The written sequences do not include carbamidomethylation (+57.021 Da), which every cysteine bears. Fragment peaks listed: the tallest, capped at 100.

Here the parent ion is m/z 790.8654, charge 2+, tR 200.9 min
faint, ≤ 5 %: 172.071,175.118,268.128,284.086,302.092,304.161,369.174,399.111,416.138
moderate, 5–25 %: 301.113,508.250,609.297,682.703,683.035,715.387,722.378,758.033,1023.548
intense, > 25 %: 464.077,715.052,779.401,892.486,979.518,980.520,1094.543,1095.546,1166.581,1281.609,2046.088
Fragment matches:
172.071	b2
175.118	y1
284.086	b3-NH3
301.113	b3
304.161	y2
399.111	b4-NH3
416.138	b4
508.250	y4
609.297	y5
722.378	y6
779.401	y7
892.486	y8
979.518	y9
980.520	y9+i
1094.543	y10
Leading candidate: NGEDADSLGLTGFER - confident
Modifications: none | Formula: C65H101N19O27 | Cleavages seen: 12 of 14 | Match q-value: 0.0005 | Protein: Aconitate hydratase (LOC112286643, A0A7I4ESE1) | Protein's organism: Physcomitrium patens | Precursor neutral mass: 1579.716 Da | Residues the ladder does not order: N1-G2, G12-F13

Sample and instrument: The sample is from Physcomitrium patens. The peptides come from proteins digested with trypsin. Run on LTQ Orbitrap Velos.